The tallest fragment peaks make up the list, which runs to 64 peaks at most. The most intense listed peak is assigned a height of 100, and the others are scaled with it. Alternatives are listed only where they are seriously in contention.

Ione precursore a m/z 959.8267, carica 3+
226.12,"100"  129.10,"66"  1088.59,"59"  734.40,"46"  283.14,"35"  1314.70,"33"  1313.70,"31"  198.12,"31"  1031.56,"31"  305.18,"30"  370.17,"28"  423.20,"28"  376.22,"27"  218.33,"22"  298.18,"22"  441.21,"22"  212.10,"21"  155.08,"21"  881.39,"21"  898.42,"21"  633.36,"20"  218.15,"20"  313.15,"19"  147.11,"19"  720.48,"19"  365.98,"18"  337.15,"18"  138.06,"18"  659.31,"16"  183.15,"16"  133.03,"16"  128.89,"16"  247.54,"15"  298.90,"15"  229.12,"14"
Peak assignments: 129.10 y(1)-H2O, 147.11 y(1), 155.08 b(2)-H2O, 212.10 b(3)-H2O, 218.15 y(2), 226.12 int. PGA, 283.14 int. PQG, 298.18 int. PLS, 305.18 y(3), 313.15 int. PQS, 370.17 int. GSPQ, 376.22 y(4), 441.21 int. PQSQ, 633.36 y(7), 734.40 y(8), 881.39 b(9)-NH3, 898.42 b(9), 1031.56 y(11), 1088.59 y(12), 1313.70 y(14), 1314.70 y(14) M+1
Possible peptides:
1) ATGVEPQSQPLSPGAGSPQGPTVTTGVASAK	0.90
Modified residues: none
Calculated monoisotopic mass: 2876.4516 Da
Precursor mass error: +2.3 ppm
Explained intensity: 73%
Bonds covered: 10 of 30
Measured neutral mass: 2876.458 Da

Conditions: The sample: material: conidial surface peptides (trypsin shaving); medium: potato dextrose agar. Proteolytic enzyme: trypsin. Mass spectrometer: Q Exactive HF.